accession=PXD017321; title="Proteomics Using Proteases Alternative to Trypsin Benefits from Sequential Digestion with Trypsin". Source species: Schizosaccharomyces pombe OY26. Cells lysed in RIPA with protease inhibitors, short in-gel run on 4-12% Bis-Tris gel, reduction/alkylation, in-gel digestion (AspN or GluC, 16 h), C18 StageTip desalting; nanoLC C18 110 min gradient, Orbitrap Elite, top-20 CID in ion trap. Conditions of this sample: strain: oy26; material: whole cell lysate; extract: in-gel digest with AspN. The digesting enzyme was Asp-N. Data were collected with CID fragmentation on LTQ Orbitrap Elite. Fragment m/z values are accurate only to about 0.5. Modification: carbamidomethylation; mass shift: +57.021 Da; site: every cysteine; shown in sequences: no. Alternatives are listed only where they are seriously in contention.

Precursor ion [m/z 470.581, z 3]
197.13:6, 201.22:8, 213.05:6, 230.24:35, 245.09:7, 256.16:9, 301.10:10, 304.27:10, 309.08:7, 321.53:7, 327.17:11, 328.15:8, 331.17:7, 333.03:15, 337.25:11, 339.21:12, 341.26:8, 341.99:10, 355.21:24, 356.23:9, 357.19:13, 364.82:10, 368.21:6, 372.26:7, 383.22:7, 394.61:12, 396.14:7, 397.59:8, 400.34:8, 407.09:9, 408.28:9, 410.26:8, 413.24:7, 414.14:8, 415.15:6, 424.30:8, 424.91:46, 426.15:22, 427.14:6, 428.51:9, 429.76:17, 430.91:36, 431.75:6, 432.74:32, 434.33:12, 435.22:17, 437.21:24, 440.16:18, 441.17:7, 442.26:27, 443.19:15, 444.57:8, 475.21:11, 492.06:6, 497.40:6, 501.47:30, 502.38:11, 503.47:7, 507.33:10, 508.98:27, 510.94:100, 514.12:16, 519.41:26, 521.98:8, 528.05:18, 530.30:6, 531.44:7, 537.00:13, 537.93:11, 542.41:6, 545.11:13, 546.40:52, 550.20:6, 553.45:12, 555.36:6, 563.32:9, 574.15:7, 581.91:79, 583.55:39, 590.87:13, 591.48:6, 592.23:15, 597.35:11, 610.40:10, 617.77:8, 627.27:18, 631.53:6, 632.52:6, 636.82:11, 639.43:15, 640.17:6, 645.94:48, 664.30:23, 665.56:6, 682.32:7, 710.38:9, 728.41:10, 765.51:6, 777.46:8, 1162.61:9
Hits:
1. DNAAAALTYGITKT (confident)
Modifications: none; Observed mass: 1408.721 Da
Interpreted peaks: 213.05: b2-NH3, 230.24: b2, 301.10: b3, 331.17: y3-H2O, 341.99: y6^2, 355.21: b4-NH3, 364.82: b8^2, 372.26: b4, 510.94: y10-H2O^2, 514.12: b6, 519.41: y5, 531.44: b11^2, 546.40: y11-H2O^2, 555.36: y11^2, 581.91: b12^2, 590.87: y12^2, 627.27: b7, 645.94: b13^2, 664.30: y6-H2O, 682.32: y6, 710.38: b8-H2O, 728.41: b8, 1162.61: b12